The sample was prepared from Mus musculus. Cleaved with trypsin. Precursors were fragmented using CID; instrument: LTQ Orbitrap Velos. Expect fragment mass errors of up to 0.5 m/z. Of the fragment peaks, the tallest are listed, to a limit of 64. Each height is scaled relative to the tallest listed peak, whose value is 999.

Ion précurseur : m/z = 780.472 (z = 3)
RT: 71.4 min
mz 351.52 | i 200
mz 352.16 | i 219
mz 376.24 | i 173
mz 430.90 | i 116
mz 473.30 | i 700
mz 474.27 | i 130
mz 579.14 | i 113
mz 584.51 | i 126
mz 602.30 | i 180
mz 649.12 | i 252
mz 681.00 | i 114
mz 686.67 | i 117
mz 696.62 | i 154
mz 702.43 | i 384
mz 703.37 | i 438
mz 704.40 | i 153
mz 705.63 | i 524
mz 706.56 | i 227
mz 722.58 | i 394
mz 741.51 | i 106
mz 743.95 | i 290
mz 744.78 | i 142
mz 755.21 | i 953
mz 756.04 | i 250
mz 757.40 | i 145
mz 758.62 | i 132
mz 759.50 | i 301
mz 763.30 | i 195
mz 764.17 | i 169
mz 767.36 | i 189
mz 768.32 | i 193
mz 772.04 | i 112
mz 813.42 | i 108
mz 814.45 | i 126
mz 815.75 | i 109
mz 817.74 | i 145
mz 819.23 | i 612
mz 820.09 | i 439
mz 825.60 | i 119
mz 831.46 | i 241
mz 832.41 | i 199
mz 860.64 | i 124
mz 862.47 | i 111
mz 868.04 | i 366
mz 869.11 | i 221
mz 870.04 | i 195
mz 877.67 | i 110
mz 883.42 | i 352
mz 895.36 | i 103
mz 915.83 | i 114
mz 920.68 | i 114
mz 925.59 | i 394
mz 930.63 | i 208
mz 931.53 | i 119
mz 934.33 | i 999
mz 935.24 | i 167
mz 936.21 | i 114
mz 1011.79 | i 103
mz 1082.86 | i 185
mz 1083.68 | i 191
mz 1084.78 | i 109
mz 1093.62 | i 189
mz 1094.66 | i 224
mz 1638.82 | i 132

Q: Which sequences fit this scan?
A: [TMT6plex]-K[TMT6plex]DPPWITLVQTEPK[TMT6plex]
Confidence: 99%

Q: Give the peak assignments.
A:
352.16 y4++ or b2++
376.24 y1
473.30 y2
474.27 y2 13C
602.30 y3
649.12 b7++
696.62 b8-H2O++
702.43 b2
703.37 y4
704.40 y4 13C
705.63 b8++
722.58 y10++
755.21 b9++
813.42 y5-H2O
814.45 y5-NH3
819.23 b10++ or y12++
831.46 y5
860.64 b11-H2O++
868.04 y13-H2O++
930.63 y6
931.53 y6 13C
934.33 b12++

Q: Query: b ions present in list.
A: b2, b7, b8, b9 and b12.